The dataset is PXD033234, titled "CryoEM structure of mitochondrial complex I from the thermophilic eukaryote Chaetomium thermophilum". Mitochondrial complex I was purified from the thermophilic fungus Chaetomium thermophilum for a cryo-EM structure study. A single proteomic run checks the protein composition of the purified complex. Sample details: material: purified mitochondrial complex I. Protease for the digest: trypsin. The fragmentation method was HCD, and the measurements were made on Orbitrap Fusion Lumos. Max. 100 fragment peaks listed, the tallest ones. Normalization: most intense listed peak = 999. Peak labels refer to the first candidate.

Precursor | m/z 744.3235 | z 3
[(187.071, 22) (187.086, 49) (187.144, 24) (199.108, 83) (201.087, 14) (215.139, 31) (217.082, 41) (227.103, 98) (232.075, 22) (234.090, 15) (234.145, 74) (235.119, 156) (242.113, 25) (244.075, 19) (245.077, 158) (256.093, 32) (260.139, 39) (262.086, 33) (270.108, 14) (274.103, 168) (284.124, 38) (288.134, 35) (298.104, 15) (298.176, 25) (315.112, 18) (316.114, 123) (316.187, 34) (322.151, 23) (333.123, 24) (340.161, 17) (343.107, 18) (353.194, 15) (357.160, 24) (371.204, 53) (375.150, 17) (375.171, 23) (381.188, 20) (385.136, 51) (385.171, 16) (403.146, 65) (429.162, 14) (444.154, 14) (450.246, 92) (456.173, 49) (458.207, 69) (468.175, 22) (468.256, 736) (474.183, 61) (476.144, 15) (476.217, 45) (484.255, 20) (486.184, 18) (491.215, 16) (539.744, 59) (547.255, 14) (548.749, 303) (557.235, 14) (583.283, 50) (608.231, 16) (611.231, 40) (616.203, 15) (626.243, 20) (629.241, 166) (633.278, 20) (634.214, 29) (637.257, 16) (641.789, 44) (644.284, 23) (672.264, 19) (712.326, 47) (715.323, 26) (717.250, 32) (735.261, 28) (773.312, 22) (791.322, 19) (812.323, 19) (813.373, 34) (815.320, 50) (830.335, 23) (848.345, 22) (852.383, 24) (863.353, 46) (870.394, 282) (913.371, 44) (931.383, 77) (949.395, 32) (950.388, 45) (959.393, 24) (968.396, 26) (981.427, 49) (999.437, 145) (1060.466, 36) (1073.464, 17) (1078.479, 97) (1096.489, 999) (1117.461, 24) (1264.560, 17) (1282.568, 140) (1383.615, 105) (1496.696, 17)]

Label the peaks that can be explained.
y2 at 234.145 | y3 at 371.204 | y4 at 468.256 | y5 at 583.283 | y6 at 712.326 | y7 at 813.373 | y8 at 870.394 | y9 at 999.437 | y10 at 1096.489 | y10++ at 548.749 | y11 at 1282.568 | y11++ at 641.789 | y12 at 1383.615 | y13 at 1496.696 | b3 at 274.103 | b4 at 403.146 | b5 at 474.183 | b6 at 634.214 | b7 at 735.261 | b8 at 848.345 | b9 at 949.395 | y3-H2O at 353.194 | y4-H2O at 450.246 | y8-H2O at 852.383 | y9-H2O at 981.427 | y9-H2O++ at 491.215 | y10-H2O at 1078.479 | y10-H2O++ at 539.744 | y11-H2O at 1264.560 | y11-NH3++ at 633.278 | b3-H2O at 256.093 | b4-H2O at 385.136 | b5-H2O at 456.173 | b6-H2O at 616.203 | b7-H2O at 717.250 | b8-H2O at 830.335 | b9-H2O at 931.383 | b10-H2O at 1117.461 | a4 at 375.150 | int AD at 187.071 | int TL-CO at 187.144 | int PE-CO at 199.108 | int EA at 201.087 | int TL at 215.139 | int DE-CO at 217.082 | int PE at 227.103 | int AC[+57.0215] at 232.075 | int C[+57.0215]T-CO at 234.090 | int PH at 235.119 | int C[+57.0215]T-H2O at 244.075 | int DE at 245.077 | int TW-CO at 260.139 | int C[+57.0215]T at 262.086 | int PEG at 284.124 | int TW at 288.134 | int ADE-H2O at 298.104 | int TLT-H2O at 298.176 | int AC[+57.0215]T-H2O at 315.112 | int ADE at 316.114 | int TLT at 316.187 | int PHS at 322.151 | int AC[+57.0215]T at 333.123 | int C[+57.0215]TL-H2O at 357.160 | int C[+57.0215]TL at 375.171 | int PEGT at 385.171 | int DEAC[+57.0215] at 476.144 | int C[+57.0215]TLT at 476.217 | int PEGTED at 629.241

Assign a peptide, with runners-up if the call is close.
1. SADEAC[+57.0215]TLTWPEGTEDPHSK | 0.99

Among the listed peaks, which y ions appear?
y2, y3, y4, y5, y6, y7, y8, y9, y10, y11, y12 and y13.

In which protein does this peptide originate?
Elongation factor Tu (CTHT_0065730, G0SGB5, Chaetomium thermophilum), residues 380 to 399.

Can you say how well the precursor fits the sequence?
The deviation from the calculated m/z of 744.3234 is +0.1 ppm.

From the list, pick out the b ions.
b3, b4, b5, b6, b7, b8 and b9.